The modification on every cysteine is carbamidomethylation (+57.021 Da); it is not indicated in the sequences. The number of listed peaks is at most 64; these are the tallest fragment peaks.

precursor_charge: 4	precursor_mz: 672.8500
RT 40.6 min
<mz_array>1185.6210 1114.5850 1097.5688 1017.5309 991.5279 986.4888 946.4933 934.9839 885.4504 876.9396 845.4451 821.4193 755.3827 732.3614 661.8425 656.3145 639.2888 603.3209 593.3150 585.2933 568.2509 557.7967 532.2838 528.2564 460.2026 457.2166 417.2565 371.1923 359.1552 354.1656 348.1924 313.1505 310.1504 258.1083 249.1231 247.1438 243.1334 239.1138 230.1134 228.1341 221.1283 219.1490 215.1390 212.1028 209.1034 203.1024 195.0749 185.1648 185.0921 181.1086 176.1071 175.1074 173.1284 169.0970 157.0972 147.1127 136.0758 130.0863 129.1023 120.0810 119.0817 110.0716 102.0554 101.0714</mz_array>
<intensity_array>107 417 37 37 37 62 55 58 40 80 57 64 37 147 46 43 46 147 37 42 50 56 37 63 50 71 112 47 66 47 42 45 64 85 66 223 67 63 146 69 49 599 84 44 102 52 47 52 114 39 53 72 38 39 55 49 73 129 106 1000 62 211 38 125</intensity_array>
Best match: VFTTQELVQAFTHAPATLEADRGGK at M+1
Confidence: 0.90
Competing matches: none close
Chemical formula: C119H187N33O38 | Calculated mass: 2686.3715 Da | Bond coverage: 17 of 24 | Observed mass: 2687.371 Da (M+1 peak)
Peaks accounted for: 147.1127 -> y1 +K, 417.2565 -> y4 +RGG, 532.2838 -> y5 +D, 603.3209 -> y6 +A, 732.3614 -> y7 +E, 845.4451 -> y8 +L, 946.4933 -> y9 +T, 1017.5309 -> y10 +A, 1114.5850 -> y11 +P, 557.7967 -> y11++, 1185.6210 -> y12 +A, 593.3150 -> y12++, 661.8425 -> y13++ +H, 821.4193 -> y16++ +AFT, 885.4504 -> y17++ +Q, 934.9839 -> y18++ +V, 991.5279 -> y19++ +L, 247.1438 -> b2 +VF, 348.1924 -> b3 +T, 129.1023 -> y1-H2O, 130.0863 -> y1-NH3, 876.9396 -> y17-NH3++, 219.1490 -> a2, 169.0970 -> internal AP, 175.1074 -> internal TT-CO, 181.1086 -> internal HA-CO, 185.0921 -> internal TT-H2O, 203.1024 -> internal TT, 209.1034 -> internal HA, 212.1028 -> internal TQ-H2O, 215.1390 -> internal TL, 221.1283 -> internal FT-CO, 228.1341 -> internal VQ, 230.1134 -> internal TQ, 239.1138 -> internal TH, 243.1334 -> internal EL, 249.1231 -> internal FT, 258.1083 -> internal QE, 310.1504 -> internal THA, 359.1552 -> internal TQE, 371.1923 -> internal QEL, 457.2166 -> internal AFTH, 460.2026 -> internal TTQE, 101.0714 -> Imm-Q, 102.0554 -> Imm-E, 110.0716 -> Imm-H, 120.0810 -> Imm-F

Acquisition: The biological source of the sample is Homo sapiens. Sample details: material: breast tumor biopsy tissue; clinical group: breast adenocarcinoma. Proteolysis was carried out with trypsin. The peptide ions were fragmented by HCD.